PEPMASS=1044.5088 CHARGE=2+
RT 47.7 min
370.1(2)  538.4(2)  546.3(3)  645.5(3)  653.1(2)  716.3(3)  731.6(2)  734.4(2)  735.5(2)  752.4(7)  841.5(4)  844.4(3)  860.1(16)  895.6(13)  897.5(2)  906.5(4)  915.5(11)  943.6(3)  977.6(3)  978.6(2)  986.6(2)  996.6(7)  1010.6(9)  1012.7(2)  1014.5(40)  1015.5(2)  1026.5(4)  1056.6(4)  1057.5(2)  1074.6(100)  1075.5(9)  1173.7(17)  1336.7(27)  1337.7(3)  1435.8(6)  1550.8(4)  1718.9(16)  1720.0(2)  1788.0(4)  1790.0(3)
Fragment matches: 1074.6 (y11), 1014.5 (b11), 1336.7 (b15-17), 1718.9 (y17), 860.1 (y17^2), 895.6 (y18^2), 1075.5 (y11 M+1), 996.6 (b11-18), 1788.0 (b19), 1056.6 (y11-18), 906.5 (y9), 1790.0 (y18), 1337.7 (b15-17 M+1), 977.6 (y10), 1720.0 (y17 M+1), 1015.5 (b11 M+1)
Candidate sequences:
1. AGAVAPGDVYIPAGNTGM[Oxidation]EPGK (90%)
Modifications: oxidation on M18
Explained intensity: 72%
Stretches of unproven order: A1-V4, P6-I11, G14-E19, P20-K22

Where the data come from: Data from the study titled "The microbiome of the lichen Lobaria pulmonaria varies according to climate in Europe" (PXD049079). Sample details: organism: Lobaria pulmonaria; material: lichen thallus; extract: SDS-PAGE gel band tryptic digest. Peptides were produced with trypsin as the protease. The spectra come from LTQ Orbitrap Elite, and fragmentation was by CID. The fragment scans are low resolution (about ±0.5 m/z).